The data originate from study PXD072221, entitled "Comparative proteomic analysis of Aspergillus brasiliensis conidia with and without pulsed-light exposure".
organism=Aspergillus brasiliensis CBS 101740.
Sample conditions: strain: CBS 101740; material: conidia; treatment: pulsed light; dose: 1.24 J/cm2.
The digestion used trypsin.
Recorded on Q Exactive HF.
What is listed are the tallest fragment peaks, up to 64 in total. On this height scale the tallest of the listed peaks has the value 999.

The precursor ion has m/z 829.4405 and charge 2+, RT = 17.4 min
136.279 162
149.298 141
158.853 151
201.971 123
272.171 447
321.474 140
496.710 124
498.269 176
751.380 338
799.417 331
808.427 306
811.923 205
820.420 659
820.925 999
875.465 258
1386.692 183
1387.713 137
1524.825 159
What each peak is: y2 +PR (272.171), y4 +PE (498.269), b7 (875.465), b11 (1386.692), parent-H2O(2+) (820.420), parent-NH3(2+) (820.925)
Rank 1: LVYVREDREPEPR (confidence 90%)
Molecular formula: C72H116N22O23
Theoretical neutral mass: 1656.8584 Da
Error: +4.9 ppm
Matched intensity: 54%
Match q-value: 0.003
Taxon: Aspergillus brasiliensis
Neutral mass: 1656.866 Da
Order taken from the database: L1-D7, R8-E9, P10-E11, P12-R13